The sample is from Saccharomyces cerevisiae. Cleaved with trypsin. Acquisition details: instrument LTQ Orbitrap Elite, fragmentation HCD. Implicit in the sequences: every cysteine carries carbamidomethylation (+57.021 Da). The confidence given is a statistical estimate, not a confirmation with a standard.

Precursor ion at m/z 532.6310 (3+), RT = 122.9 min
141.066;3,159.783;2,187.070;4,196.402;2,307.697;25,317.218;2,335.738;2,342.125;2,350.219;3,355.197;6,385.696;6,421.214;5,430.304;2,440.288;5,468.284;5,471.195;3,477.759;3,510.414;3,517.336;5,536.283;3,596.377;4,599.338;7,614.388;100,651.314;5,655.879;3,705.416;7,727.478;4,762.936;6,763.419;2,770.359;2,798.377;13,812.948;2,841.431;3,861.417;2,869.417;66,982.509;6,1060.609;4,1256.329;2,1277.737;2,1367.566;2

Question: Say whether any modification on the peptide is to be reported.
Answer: No reportable modification.

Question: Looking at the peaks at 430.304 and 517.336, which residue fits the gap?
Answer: Spacing 87.032 -> serine (S), residue mass 87.032.

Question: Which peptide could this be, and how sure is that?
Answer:
* ADVIHDFAIPSLGIK: 99%

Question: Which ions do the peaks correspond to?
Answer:
187.070 b2
307.697 y6++
317.218 y3
350.219 VIH internal
355.197 PSLG internal
430.304 y4
468.284 PSLGI internal
517.336 y5
536.283 b5
596.377 y6-H2O
599.338 y11++
614.388 y6
651.314 b6
655.879 y12++
705.416 y13++
727.478 y7
762.936 y14++
798.377 b7
869.417 b8
982.509 b9
1060.609 y10

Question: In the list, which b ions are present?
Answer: b2, b5, b6, b7, b8 and b9.